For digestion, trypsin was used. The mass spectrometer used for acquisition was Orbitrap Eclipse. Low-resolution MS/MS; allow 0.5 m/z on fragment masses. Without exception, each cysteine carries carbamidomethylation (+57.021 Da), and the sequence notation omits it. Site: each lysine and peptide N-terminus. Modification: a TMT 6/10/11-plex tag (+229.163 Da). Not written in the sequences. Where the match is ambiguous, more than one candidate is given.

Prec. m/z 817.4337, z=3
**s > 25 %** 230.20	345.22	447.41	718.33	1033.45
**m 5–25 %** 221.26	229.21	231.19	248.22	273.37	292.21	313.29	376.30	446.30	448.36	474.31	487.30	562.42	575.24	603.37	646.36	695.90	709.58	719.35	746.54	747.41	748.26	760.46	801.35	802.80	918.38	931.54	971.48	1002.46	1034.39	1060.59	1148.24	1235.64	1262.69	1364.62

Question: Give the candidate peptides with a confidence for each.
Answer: DEEDTVDKELAGQDAK, near certain

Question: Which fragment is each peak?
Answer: 447.41 y2, 718.33 b4, 1033.45 b7, 345.22 b1, 760.46 b9++, 376.30 y1, 747.41 y5, 446.30 a2, 474.31 b2, 603.37 b3, 931.54 y7, 1034.39 b7 M+1, 709.58 y9++, 562.42 y3, 918.38 b6, 448.36 y2 M+1, 575.24 a3, 1002.46 b14++, 801.35 b5-H2O, 1060.59 y8, 719.35 b4 M+1, 695.90 b8++, 748.26 y5 M+1

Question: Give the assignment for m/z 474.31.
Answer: m/z 474.31 is assigned as b2, that is, the first 2 residues (DE), charge 1+.

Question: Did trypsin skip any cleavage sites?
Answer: 1 missed: after K8.

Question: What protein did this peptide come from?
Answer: Annexin A13 (Anxa13, Q99JG3), residues 162 to 177.

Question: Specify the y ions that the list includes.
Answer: y1, y2, y3, y5, y7, y8 and y9.